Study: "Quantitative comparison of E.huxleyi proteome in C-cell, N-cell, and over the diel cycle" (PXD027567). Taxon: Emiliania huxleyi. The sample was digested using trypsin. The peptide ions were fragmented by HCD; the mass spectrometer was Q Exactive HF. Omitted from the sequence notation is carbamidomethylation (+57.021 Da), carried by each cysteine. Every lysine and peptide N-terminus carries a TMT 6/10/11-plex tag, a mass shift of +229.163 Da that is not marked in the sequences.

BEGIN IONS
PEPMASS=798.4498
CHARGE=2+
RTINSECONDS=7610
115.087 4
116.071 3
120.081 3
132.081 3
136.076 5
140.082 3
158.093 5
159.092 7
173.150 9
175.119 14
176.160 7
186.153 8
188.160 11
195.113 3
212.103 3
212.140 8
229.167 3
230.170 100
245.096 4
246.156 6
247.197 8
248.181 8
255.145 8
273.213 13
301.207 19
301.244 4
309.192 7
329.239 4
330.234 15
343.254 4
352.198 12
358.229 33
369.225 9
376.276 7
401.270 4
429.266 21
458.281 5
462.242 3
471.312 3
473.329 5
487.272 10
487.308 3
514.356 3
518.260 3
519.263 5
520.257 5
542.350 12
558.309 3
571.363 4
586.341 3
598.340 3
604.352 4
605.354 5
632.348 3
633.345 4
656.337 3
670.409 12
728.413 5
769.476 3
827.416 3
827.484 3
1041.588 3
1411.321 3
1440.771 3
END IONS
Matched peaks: {"y1-17": 158.093, "Imm-W": 159.092, "y1": 175.119, "intact tag": 230.170, "y2-17": 255.145, "a1": 330.234, "y3-17": 352.198, "b1": 358.229, "y3": 369.225, "a2": 401.270, "b2": 429.266, "a3": 514.356, "y9-17(2+)": 519.263, "b3": 542.350, "b4": 670.409, "b5": 769.476, "y7": 827.416, "b8": 1041.588}
Shortlist:
* QALQVGTNWPPR: 99%
Precursor mass error: +4.2 ppm; Bonds covered: 8 of 11; Precursor neutral mass: 1594.885 Da; Order not fixed by the main ion series: G6-N8